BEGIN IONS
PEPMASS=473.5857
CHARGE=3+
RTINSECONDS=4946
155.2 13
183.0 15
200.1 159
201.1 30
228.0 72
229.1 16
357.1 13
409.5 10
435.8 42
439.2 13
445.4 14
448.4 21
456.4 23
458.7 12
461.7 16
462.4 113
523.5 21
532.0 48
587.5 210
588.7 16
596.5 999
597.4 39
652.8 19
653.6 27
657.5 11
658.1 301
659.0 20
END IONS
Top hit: NIEQQFLHYVK (prob. 0.99)
Modifications: none
Theoretical neutral mass: 1417.7354 Da
Error: -0.1 ppm
Explained intensity: 67%
Bond coverage: 3 of 10
Protein: Metal-dependent carboxypeptidase (HNR31_002281, A0A7V9Z7J1)
Order not fixed by the main ion series: Q4-K11
Ions assigned: 532.0 (y8²⁺); 596.5 (y9²⁺); 435.8 (y10³⁺); 228.0 (b2); 200.1 (a2); 587.5 (b9²⁺ or y9-H2O²⁺)

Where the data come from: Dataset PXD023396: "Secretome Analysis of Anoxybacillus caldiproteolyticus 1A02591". Sample origin: Thermaerobacillus caldiproteolyticus. Secreted proteases of a thermophilic deep-sea hydrothermal vent bacterium were surveyed to understand its role in organic nitrogen degradation. The strain was grown in casein medium and the culture supernatant proteome was analysed in a single run. Recorded for this sample: strain: 1A02591; material: culture supernatant (secretome); medium: casein medium (0.3% casein, 0.2% yeast extract, artificial seawater, pH 7.5); time: 12 h growth at 55°C; extract: TCA/acetone precipitated proteins, trypsin digest; genome: JAEILW000000000. The protein sample was treated with trypsin for digestion. The spectra come from LTQ Orbitrap Elite, and fragmentation was by CID. Fragment tolerance: 0.5 m/z.